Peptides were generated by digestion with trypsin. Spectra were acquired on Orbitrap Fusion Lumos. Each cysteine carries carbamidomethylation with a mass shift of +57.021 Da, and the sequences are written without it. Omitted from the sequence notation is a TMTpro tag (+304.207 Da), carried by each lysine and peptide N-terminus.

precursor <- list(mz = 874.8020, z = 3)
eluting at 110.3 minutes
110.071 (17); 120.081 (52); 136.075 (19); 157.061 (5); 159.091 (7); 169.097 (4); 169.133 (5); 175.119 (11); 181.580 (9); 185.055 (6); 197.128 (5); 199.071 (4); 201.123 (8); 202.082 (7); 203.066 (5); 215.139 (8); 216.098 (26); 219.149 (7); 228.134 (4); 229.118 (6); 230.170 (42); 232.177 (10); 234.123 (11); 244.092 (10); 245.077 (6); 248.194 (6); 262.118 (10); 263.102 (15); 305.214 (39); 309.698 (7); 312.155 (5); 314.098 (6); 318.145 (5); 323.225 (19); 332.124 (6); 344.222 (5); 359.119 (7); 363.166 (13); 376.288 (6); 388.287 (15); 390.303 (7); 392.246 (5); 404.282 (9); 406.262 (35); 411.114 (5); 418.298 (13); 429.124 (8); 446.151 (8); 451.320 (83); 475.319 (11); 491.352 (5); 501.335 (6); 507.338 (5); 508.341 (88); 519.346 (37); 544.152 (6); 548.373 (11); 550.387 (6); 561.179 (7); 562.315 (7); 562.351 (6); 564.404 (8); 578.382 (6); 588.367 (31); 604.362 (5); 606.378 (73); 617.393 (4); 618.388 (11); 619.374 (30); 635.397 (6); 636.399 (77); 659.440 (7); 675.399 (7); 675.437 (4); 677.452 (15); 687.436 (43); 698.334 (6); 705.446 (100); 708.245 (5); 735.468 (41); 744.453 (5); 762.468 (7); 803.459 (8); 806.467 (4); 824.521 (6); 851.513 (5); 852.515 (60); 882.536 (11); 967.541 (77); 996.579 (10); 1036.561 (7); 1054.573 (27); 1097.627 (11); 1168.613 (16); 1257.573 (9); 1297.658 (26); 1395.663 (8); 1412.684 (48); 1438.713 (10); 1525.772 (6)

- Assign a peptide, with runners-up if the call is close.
  TLSVFDSNEDITNFVQGK
Probability correct: 0.99

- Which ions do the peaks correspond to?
  120.081 imm F, 185.055 int DS-18, 197.128 int IT-18, 201.123 int LS, 202.082 int SN, 203.066 int DS, 215.139 int IT, 216.098 int TN, 228.134 int VQ, 229.118 int DI, 234.123 int NF-28, 244.092 int NE, 245.077 int ED, 262.118 int NF, 263.102 int FD, 305.214 cleaved tag, 359.119 int NED, 363.166 int TNF, 406.262 b_1, 446.151 int DSNE, 451.320 y_1, 491.352 a_2, 501.335 b_2-18, 508.341 y_2, 519.346 b_2, 578.382 a_3, 588.367 b_3-18, 606.378 b_3, 618.388 y_3-18, 619.374 y_3-17, 636.399 y_3, 677.452 a_4, 687.436 b_4-18, 705.446 b_4, 735.468 y_4, 824.521 a_5, 852.515 b_5, 882.536 y_5, 967.541 b_6, 996.579 y_6, 1036.561 b_7-18, 1054.573 b_7, 1097.627 y_7, 1168.613 b_8, 1297.658 b_9, 1395.663 b_10-17, 1412.684 b_10, 1525.772 b_11

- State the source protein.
  TBC1 domain family member 8B (Tbc1d8b, A3KGB4), residues 101 to 118.